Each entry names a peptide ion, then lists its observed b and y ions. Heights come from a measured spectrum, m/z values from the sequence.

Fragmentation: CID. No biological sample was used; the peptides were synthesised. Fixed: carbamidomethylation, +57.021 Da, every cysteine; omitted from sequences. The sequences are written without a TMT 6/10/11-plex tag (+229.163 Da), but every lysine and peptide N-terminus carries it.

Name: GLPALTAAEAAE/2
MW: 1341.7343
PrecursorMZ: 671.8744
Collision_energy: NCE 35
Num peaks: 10
400.276 25 b2
561.251 25 y6
662.299 100 y7
681.450 75 b5
782.497 75 b6
853.534 75 b7
924.572 50 b8
943.473 25 y10
1053.614 75 b9
1124.651 25 b10

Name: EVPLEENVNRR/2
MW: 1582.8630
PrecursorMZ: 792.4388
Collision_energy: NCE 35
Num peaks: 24
329.691 2 y5++
331.220 20 y2
359.213 63 b1
394.212 3 y6++
445.263 1 y3
458.281 72 b2
515.275 1 y8++
544.331 3 y4
555.334 9 b3
563.802 20 y9++
613.336 98 y10++
658.374 25 y5
668.418 16 b4
705.383 70 b10++
797.461 24 b5
916.460 3 y7
926.503 44 b6
1029.544 1 y8
1040.546 12 b7
1126.596 27 y9
1139.615 10 b8
1225.665 14 y10
1253.657 14 b9
1409.759 100 b10

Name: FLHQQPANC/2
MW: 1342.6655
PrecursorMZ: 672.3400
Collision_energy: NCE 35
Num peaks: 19
293.091 8 y2
364.129 2 y3
377.239 2 b1
378.224 3 b4++
442.253 21 b5++
461.181 63 y4
490.323 6 b2
490.779 5 b6++
526.298 14 b7++
583.319 74 b8++
589.240 10 y5
627.382 28 b3
717.298 4 y6
755.440 20 b4
854.357 4 y7
883.499 100 b5
967.441 1 y8
1051.589 7 b7
1165.632 2 b8

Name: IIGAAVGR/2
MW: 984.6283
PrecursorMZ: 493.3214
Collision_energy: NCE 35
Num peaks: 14
175.119 13 y1
232.140 5 y2
331.209 6 y3
343.254 57 b1
402.246 5 y4
456.338 29 b2
473.283 10 y5
513.360 8 b3
530.305 42 y6
584.397 24 b4
643.389 100 y7
655.434 61 b5
754.502 46 b6
811.524 32 b7

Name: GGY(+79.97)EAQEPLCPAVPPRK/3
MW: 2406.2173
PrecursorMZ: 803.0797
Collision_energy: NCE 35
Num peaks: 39
266.692 5 y2++
287.192 4 b1
315.218 6 y3++
344.213 9 b2
363.745 44 y4++
376.276 54 y1
413.279 9 y5++
448.798 13 y6++
497.324 46 y7++
532.377 45 y2
577.339 28 y8++
587.243 15 b3
629.430 13 y3
633.881 11 y9++
682.408 82 y10++
716.285 39 b4
726.482 89 y4
746.929 38 y11++
787.323 51 b5
810.958 6 y12++
825.551 13 y5
846.477 21 y13++
896.588 9 y6
910.998 17 y14++
915.381 38 b6
993.641 76 y7
1016.482 24 b16++
1032.513 12 y15++
1044.424 100 b7
1061.024 9 y16++
1141.476 5 b8
1153.671 13 y8
1254.561 17 b9
1266.755 4 y9
1363.808 10 y10
1414.591 10 b10
1492.851 2 y11
1582.681 2 b12
1681.749 9 b13

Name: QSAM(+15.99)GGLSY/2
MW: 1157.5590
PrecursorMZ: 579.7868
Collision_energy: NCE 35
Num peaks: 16
182.081 9 y1
269.113 48 y2
358.229 7 b1
382.197 3 y3
439.219 3 y4
445.261 4 b2
496.240 10 y5
516.298 9 b3
643.276 7 y6
663.333 12 b4
714.313 3 y7
720.355 4 b5
777.376 16 b6
801.345 6 y8
890.460 100 b7
977.492 12 b8

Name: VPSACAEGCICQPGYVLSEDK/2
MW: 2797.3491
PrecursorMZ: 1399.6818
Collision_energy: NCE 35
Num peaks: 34
491.303 4 y2
513.323 2 b3
584.361 2 b4
620.345 5 y3
707.377 16 y4
744.391 4 b5
762.882 1 y11++
815.428 5 b6
819.424 2 y12++
820.461 17 y5
919.530 12 y6
927.950 2 y14++
944.471 15 b7
1001.492 5 b8
1082.593 5 y7
1108.005 4 y17++
1139.615 9 y8
1143.524 1 y18++
1161.523 15 b9
1187.040 2 y19++
1235.566 40 y20++
1236.667 100 y9
1274.607 12 b10
1364.726 9 y10
1434.638 7 b11
1524.757 20 y11
1562.696 32 b12
1637.841 8 y12
1716.771 3 b14
1797.871 4 y13
1854.893 18 y14
1879.834 6 b15
1978.902 9 b16
1983.935 5 y15

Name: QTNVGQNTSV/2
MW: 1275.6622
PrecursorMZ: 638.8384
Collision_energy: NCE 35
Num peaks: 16
205.118 8 y2
306.166 12 y3
358.229 12 b1
420.209 23 y4
459.276 12 b2
548.267 15 y5
573.319 42 b3
605.289 77 y6
672.388 100 b4
704.357 31 y7
729.409 12 b5
818.400 8 y8
857.468 58 b6
919.448 4 y9
971.511 31 b7
1072.558 35 b8

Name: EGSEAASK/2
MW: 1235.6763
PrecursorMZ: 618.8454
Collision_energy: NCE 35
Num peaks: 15
359.213 32 b1
367.716 11 y5++
376.276 42 y1
416.234 21 b2
439.743 11 y7++
463.308 37 y2
503.266 47 b3
534.345 100 y3
632.309 37 b4
703.346 26 b5
734.425 37 y5
774.383 26 b6
821.457 11 y6
861.415 21 b7
878.478 53 y7

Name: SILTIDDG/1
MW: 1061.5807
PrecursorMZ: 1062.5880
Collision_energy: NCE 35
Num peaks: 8
317.202 4 b1
430.286 15 b2
543.370 26 b3
644.418 36 b4
746.393 1 y7
757.502 29 b5
872.529 79 b6
987.556 100 b7

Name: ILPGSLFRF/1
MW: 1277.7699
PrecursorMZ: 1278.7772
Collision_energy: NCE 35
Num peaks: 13
456.338 36 b2
469.256 2 y3
553.391 2 b3
582.340 3 y4
610.413 7 b4
669.372 8 y5
697.445 19 b5
726.393 3 y6
810.529 25 b6
823.446 29 y7
936.530 11 y8
957.597 30 b7
1113.698 100 b8